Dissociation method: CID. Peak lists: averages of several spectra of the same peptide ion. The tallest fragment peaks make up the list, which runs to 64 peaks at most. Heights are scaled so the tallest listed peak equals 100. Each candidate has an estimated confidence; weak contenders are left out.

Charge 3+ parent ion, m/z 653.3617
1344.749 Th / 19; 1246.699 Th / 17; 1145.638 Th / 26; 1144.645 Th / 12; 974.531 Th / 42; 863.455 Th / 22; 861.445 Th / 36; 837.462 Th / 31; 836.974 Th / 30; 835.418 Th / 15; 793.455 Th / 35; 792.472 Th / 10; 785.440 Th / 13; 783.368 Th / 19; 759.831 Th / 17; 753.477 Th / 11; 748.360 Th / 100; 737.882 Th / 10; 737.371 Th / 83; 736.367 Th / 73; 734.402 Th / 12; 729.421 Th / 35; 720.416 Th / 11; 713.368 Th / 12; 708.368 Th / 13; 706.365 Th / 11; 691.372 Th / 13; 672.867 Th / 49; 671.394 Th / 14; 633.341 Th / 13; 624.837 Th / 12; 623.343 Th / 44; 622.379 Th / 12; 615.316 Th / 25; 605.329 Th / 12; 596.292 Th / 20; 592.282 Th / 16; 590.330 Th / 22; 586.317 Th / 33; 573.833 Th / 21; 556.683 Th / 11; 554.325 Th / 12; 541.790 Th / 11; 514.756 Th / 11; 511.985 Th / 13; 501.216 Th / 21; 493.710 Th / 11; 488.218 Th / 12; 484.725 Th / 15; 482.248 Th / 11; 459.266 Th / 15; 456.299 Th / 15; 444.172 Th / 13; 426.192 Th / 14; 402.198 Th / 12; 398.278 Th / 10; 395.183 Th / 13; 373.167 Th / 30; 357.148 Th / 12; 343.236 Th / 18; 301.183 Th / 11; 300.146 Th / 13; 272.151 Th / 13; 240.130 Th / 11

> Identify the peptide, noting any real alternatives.
1) DGLSGALVTGLIIGVHEIGH [99%]

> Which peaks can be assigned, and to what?
b4 373.167, b6 501.216, y5 592.282, b7-H2O 596.292, y12++ 623.343, y13++ 672.867, y6 691.372, b8 713.368, y14-H2O++ 720.416, y14++ 729.421, y7 748.360, y16++ 793.455, y17++ 836.974, y17++ M+1 837.462, y8 861.445, y9 974.531, y11 1144.645, y13 1344.749

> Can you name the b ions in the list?
b4, b6 and b8.

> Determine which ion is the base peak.
The signal at m/z 748.360 is annotated y7: the last 7 residues (GVHEIGH), charge 1+.

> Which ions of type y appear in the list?
y5, y6, y7, y8, y9, y11, y12, y13, y14, y16 and y17.